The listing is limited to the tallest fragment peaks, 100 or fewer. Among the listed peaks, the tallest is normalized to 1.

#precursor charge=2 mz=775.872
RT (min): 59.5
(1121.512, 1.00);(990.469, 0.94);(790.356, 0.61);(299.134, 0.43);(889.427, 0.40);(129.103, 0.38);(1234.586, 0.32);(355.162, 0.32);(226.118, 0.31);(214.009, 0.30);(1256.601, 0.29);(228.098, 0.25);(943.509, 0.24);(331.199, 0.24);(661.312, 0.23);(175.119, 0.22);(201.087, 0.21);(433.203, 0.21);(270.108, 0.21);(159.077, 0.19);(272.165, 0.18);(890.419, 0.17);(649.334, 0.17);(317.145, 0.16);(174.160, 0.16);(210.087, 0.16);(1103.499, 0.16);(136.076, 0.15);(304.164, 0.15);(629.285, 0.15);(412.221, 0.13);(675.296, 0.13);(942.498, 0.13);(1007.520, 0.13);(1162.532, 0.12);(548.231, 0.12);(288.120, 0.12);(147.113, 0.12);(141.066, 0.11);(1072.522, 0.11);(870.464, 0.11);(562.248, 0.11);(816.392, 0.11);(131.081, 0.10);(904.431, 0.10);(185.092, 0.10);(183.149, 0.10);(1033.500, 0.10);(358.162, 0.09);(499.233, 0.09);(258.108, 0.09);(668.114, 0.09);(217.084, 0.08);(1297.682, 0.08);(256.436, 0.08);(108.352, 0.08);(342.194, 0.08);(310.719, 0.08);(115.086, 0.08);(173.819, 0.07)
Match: GTSALMTVELDEER
Probability: 99%
Lower-ranked matches: none
Matched intensity: 50%
Backbone bonds with an ion: 11 of 13
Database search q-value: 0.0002
From protein: Supervillin (SVIL, O95425)
Order not shown by the fragments: G1-T2, S3-A4
Fragment matches: 131.081 [a2]; 141.066 [b2-H2O]; 159.077 [b2]; 175.119 [y1]; 228.098 [b3-H2O]; 299.134 [b4-H2O]; 304.164 [y2]; 317.145 [b4]; 358.162 [internal ELD]; 412.221 [b5-H2O]; 433.203 [y3]; 548.231 [y4]; 661.312 [y5]; 790.356 [y6]; 889.427 [y7]; 890.419 [b9]; 990.469 [y8]; 1103.499 [y9-H2O]; 1121.512 [y9]; 1234.586 [y10]

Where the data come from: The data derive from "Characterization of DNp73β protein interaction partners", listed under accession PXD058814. The sample derives from Homo sapiens. Sample conditions: strain: Saos-2; material: cells; extract: co-immunoprecipitate. Digestion protease: trypsin. The instrument was Q Exactive HF, and the fragmentation method was HCD.